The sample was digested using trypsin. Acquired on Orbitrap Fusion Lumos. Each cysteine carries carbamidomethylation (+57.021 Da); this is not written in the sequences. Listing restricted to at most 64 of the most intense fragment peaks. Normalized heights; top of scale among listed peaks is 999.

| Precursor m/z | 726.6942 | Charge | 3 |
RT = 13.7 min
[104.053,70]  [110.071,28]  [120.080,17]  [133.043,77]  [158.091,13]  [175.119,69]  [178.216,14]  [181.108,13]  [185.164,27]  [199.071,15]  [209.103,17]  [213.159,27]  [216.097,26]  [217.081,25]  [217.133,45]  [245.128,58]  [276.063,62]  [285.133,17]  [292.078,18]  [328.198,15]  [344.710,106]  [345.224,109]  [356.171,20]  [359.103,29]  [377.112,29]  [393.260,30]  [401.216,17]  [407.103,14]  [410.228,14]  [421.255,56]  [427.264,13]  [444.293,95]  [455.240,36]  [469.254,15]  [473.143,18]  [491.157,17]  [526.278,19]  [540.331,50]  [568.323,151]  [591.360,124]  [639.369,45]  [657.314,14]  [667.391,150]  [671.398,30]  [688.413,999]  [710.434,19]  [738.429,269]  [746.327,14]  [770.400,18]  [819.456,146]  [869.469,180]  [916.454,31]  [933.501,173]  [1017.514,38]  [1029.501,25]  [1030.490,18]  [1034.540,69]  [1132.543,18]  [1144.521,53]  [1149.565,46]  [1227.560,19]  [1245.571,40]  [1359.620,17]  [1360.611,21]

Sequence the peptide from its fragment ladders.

Precursor m/z = 726.6942, charge = 3+, neutral mass = 2177.061 Da.

y series, C-terminal end first, starting from the mass of water plus a proton (19.018):
y1 175.119: +156.101 = R
y3 345.224: +170.105 = possibly A + V, or G + L/I
y4 444.293: +99.069 = V
y5 591.360: +147.067 = F
y6 688.413: +97.053 = P
y7 819.456: +131.043 = M
y8 933.501: +114.045 = N
y9 1034.540: +101.039 = T
y10 1149.565: +115.025 = D
MH+ - last y ion: 1028.50 = unidentified residues

b series | from N-terminus | start H+ (1.007):
b2 213.159: +212.152 = possibly L/I + V
b4 421.255: +208.096 = possibly A + H
b5 568.323: +147.068 = F
b6 667.391: +99.068 = V
b7 738.429: +71.038 = A
b8 869.469: +131.040 = M
b9 1029.501: +160.032 = C(+57.02)
b10 1144.521: +115.020 = D
b11 1245.571: +101.050 = T
b12 1359.620: +114.049 = N

So far the sequence reads [212.152][208.096]FVAMCDTNMPFV[170.105]R, with masses in place of the unread parts.

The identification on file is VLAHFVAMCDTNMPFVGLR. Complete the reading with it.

212.152: VL, 212.152 by calculation
208.096: AH, 208.096 by calculation
170.105: GL, 170.106 by calculation
Calculated mass 2177.058 Da; observed 2177.061 Da.

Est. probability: 0.99
Interpreted peaks:
175.119,y(1)
345.224,y(3)
444.293,y(4)
591.360,y(5)
688.413,y(6)
344.710,y(6)++
819.456,y(7)
410.228,y(7)++
933.501,y(8)
1034.540,y(9)
1149.565,y(10)
213.159,b(2)
421.255,b(4)
568.323,b(5)
667.391,b(6)
738.429,b(7)
869.469,b(8)
1029.501,b(9)
1144.521,b(10)
1245.571,b(11)
1359.620,b(12)
158.091,y(1)-NH3
328.198,y(3)-NH3
427.264,y(4)-NH3
1017.514,y(9)-NH3
1132.543,y(10)-NH3
1227.560,b(11)-H2O
185.164,a(2)
393.260,a(4)
540.331,a(5)
710.434,a(7)
181.108,int. AH-CO
199.071,int. DT-H2O
209.103,int. AH
216.097,int. TN
217.081,int. DT
217.133,int. PF-CO
245.128,int. PF
276.063,int. CD
285.133,int. HF
292.078,int. MC
356.171,int. AHF
359.103,int. CDT-H2O
377.112,int. CDT
401.216,int. PFVG
407.103,int. MCD
455.240,int. AHFV
469.254,int. LAHF
491.157,int. CDTN
104.053,imm. M
110.071,imm. H
120.080,imm. F
133.043,imm. C(cam)